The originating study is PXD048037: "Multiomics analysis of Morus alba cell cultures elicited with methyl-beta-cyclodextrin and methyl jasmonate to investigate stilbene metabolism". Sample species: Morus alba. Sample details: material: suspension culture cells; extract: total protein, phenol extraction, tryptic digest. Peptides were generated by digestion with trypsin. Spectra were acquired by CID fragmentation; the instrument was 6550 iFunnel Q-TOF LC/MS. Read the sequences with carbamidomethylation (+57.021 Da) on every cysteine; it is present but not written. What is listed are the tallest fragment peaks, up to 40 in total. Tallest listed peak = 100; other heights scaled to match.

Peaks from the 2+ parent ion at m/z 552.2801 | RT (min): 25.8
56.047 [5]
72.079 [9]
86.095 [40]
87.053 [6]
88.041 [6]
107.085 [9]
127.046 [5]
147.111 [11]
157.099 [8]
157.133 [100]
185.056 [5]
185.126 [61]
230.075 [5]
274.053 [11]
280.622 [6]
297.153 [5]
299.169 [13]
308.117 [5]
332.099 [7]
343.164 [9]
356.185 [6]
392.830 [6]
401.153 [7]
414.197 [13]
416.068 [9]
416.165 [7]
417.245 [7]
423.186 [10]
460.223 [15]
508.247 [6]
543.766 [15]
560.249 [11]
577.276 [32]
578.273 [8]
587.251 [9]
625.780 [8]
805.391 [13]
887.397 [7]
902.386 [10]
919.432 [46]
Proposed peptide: AINDICAQAK - confident
Theoretical neutral mass: 1102.5441 Da
Precursor error: +1.4 ppm
Intensity explained: 70%
Backbone bonds with an ion: 6 of 9
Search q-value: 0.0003
Protein: ATP synthase subunit O (L484_012522, W9QMG5)
Position in protein: 158-167
Precursor neutral mass: 1102.546 Da
Order not shown by the fragments: A1-I2, A7-A9
Peaks accounted for: L/I immonium = 86.095, y1 = 147.111, a2 = 157.133, b2 = 185.126, internal ND = 230.075, b3 = 299.169, b4 = 414.197, y4 = 417.245, y8^2+ = 460.223, y9-NH3^2+ = 508.247, p-NH3^2+ = 543.766, y5-NH3 = 560.249, y5 = 577.276, y7 = 805.391, y8-NH3 = 902.386, y8 = 919.432